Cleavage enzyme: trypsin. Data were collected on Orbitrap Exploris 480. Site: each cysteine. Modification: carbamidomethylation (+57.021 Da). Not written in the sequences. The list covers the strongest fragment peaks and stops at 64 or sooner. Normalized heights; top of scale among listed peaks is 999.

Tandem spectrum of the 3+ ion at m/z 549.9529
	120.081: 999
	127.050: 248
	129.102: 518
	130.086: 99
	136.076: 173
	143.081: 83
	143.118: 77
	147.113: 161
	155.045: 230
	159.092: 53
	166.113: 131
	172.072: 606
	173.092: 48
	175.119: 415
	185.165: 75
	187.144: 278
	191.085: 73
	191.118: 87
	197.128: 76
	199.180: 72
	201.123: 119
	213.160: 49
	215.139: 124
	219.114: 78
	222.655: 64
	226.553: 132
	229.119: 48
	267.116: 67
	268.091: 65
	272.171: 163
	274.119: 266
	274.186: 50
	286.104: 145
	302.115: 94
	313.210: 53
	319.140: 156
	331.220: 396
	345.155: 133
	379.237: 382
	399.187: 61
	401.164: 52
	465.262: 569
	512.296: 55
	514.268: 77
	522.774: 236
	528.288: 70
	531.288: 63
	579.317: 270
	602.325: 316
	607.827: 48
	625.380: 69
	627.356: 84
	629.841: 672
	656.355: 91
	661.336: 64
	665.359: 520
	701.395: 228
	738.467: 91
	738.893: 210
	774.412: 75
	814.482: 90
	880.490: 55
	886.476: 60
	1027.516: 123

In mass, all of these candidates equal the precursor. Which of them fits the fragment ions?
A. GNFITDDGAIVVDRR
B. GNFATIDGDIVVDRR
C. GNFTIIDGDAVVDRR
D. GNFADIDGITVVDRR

The answer is B, GNFATIDGDIVVDRR.

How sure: 0.99
Ion assignments: 120.081 imm F; 629.841 y11++; 172.072 b2+; 465.262 y8++; 665.359 y12++; 175.119 y1+; 331.220 y2+; 379.237 y6++; 187.144 internal-TI-CO; 579.317 y10++; 522.774 y9++; 155.045 b2-NH3+; 738.893 y13++; 319.140 b3+; 166.113 y2++; 215.139 internal-TI; 1027.516 y9-NH3+; 201.123 internal-ID-CO; 302.115 b3-NH3+; 656.355 y12-H2O++; 191.118 internal-FA-CO; 627.356 y5-NH3+; 219.114 internal-FA; 197.128 internal-TI-H2O; 185.165 internal-IV-CO; 528.288 y4-NH3+; 313.210 y2-H2O+; 401.164 internal-IDGD; 213.160 internal-IV; 173.092 internal-AT; 229.119 internal-ID